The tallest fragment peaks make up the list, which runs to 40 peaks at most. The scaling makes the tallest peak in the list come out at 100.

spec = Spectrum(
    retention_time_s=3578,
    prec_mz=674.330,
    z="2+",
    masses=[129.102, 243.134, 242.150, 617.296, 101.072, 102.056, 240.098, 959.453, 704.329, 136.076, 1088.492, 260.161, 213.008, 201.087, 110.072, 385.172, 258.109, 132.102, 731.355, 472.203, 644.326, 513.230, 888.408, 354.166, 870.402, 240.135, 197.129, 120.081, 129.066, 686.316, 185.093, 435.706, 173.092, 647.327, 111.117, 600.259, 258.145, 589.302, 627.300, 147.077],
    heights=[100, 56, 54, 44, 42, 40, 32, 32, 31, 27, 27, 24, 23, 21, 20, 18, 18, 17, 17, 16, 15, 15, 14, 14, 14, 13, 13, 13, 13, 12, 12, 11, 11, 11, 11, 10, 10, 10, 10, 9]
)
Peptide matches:
* KEMEVSPSAEQL (98%)
Modified residues: none
Intensity explained: 58%
Cleavages seen: 7 of 11
Protein's organism: Homo sapiens
Measured neutral mass: 1346.645 Da
Stretches of unproven order: K1-E2, M3-V5, P7-S8
Fragment ions:
* 243.134 = y2-NH3
* 242.150 = y2-H2O
* 617.296 = b5
* 101.072 = immonium Q
* 102.056 = immonium E
* 959.453 = b9
* 704.329 = b6
* 1088.492 = b10
* 260.161 = y2
* 385.172 = int PSAE
* 132.102 = y1
* 731.355 = y7
* 644.326 = y6
* 513.230 = int PSAEQ
* 888.408 = b8
* 870.402 = b8-H2O
* 240.135 = b2-H2O
* 686.316 = b6-H2O
* 435.706 = b8-H2O++
* 258.145 = b2
* 589.302 = a5
* 627.300 = y6-NH3

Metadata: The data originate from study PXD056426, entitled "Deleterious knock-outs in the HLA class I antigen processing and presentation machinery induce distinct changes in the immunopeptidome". The origin of the sample is Homo sapiens. Sample conditions: strain: HAP1; material: cultured cells; extract: HLA class I immunopeptides (W6/32 immunoprecipitation). The spectra come from peptides that were not subjected to protease digestion. Acquisition details: instrument Q Exactive HF, fragmentation HCD.